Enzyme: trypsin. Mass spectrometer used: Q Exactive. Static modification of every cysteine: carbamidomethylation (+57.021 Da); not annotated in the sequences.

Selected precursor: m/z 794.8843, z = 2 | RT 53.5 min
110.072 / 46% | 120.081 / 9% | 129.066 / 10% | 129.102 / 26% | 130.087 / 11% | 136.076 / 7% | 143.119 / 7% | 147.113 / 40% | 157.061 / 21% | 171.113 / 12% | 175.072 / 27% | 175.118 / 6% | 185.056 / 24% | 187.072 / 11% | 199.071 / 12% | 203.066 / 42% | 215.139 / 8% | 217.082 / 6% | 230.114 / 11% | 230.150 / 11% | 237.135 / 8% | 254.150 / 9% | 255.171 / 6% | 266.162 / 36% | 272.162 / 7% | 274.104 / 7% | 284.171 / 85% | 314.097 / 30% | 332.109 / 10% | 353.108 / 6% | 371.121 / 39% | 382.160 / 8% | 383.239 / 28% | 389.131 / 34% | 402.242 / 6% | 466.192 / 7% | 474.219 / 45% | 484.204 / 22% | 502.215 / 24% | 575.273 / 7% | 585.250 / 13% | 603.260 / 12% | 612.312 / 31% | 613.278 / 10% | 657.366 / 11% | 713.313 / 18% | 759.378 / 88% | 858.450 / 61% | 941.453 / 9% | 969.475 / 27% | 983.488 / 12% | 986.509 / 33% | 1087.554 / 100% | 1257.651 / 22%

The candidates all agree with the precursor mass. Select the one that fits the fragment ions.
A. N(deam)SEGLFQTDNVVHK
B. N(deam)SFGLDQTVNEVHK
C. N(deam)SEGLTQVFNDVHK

C, namely N(deam)SEGLTQVFNDVHK.

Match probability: 99%
Labelled peaks: 110.072 is immonium H; 120.081 is immonium F; 129.102 is y1-H2O; 130.087 is y1-NH3; 143.119 is internal GL-CO; 147.113 is y1; 171.113 is internal GL; 175.072 is a2; 185.056 is b2-H2O; 187.072 is internal EG; 199.071 is internal SE-H2O; 203.066 is b2; 215.139 is internal LT; 217.082 is internal SE; 230.114 is internal TQ; 237.135 is internal VH; 254.150 is internal GLT-H2O; 266.162 is y2-H2O; 272.162 is internal GLT; 274.104 is internal SEG; 284.171 is y2; 314.097 is b3-H2O; 332.109 is b3; 371.121 is b4-H2O; 383.239 is y3; 389.131 is b4; 474.219 is a5; 484.204 is b5-H2O; 502.215 is b5; 585.250 is b6-H2O; 603.260 is b6; 612.312 is y5; 713.313 is b7-H2O; 759.378 is y6; 858.450 is y7; 969.475 is y8-NH3; 986.509 is y8; 1087.554 is y9; 1257.651 is y11